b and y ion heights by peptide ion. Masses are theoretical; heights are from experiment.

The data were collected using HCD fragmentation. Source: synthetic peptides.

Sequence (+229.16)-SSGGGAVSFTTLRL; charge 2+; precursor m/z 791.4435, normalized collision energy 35
1294.6841 (10) b12
1265.6848 (43) y13
1181.6000 (14) b11
1178.6528 (26) y12
1121.6313 (11) y11
1080.5522 (22) b10
1064.6099 (7) y10
1007.5884 (5) y9
979.5046 (27) b9
936.5513 (10) y8
837.4828 (24) y7
832.4362 (73) b8
750.4509 (11) y6
745.4042 (100) b7
725.8962 (86) b13(2+)
646.3358 (87) b6
603.3824 (13) y5
575.2986 (28) b5
518.2772 (19) b4
502.3347 (13) y4
461.2557 (20) b3
404.2343 (37) b2
401.2871 (16) y3
317.2022 (77) b1
288.2030 (20) y2
132.1019 (2) y1

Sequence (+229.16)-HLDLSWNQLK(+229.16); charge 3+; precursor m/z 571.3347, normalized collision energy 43
1095.5785 (1) b7
981.5355 (1) b6
795.4562 (18) b5
731.4613 (11) y4
708.4242 (19) b4
617.4184 (13) y3
595.3401 (85) b3
489.3598 (47) y2
480.3132 (17) b2
398.2318 (6) b5(2+)
376.2757 (100) y1
367.2291 (52) b1
366.2343 (2) y4(2+)
354.7157 (6) b4(2+)
298.1737 (51) b3(2+)
240.6602 (2) b2(2+)
184.1182 (2) b1(2+)

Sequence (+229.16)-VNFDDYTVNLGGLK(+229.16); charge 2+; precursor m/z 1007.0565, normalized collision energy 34
1684.8744 (13) y13
1637.8373 (8) b13
1467.7317 (15) b11
1423.7631 (13) y11
1410.7102 (22) b10
1308.7361 (33) y10
1297.6262 (37) b9
1193.7091 (53) y9
1183.5833 (20) b8
1084.5149 (38) b7
1030.6458 (27) y8
983.4672 (26) b6
929.5981 (26) y7
830.5297 (61) y6
820.4039 (100) b5
716.4868 (36) y5
705.3769 (76) b4
603.4027 (73) y4
590.3500 (17) b3
546.3813 (37) y3
489.3598 (21) y2
443.2816 (35) b2
376.2757 (84) y1
329.2386 (54) b1

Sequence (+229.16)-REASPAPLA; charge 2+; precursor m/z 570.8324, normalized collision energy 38
841.4730 (66) b6
770.4358 (5) b5
673.3831 (12) b4
586.3510 (4) b3
526.3085 (43) b8(2+)
515.3139 (3) b2
469.7665 (100) b7(2+)
468.2816 (3) y5
421.2401 (100) b6(2+)
386.2713 (5) b1
385.7216 (15) b5(2+)
337.1952 (26) b4(2+)
300.1918 (81) y3
203.1390 (19) y2

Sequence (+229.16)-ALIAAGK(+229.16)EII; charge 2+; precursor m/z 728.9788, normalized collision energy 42
1156.7502 (4) y9
1043.6663 (8) y8
930.5822 (18) y7
859.5450 (12) y6
788.5079 (13) y5
731.4865 (4) y4
726.4711 (7) b6
669.4497 (15) b5
663.4315 (4) b9(2+)
606.8895 (24) b8(2+)
598.4125 (33) b4
542.3682 (9) b7(2+)
527.3754 (47) b3
414.2914 (98) b2
301.2073 (100) b1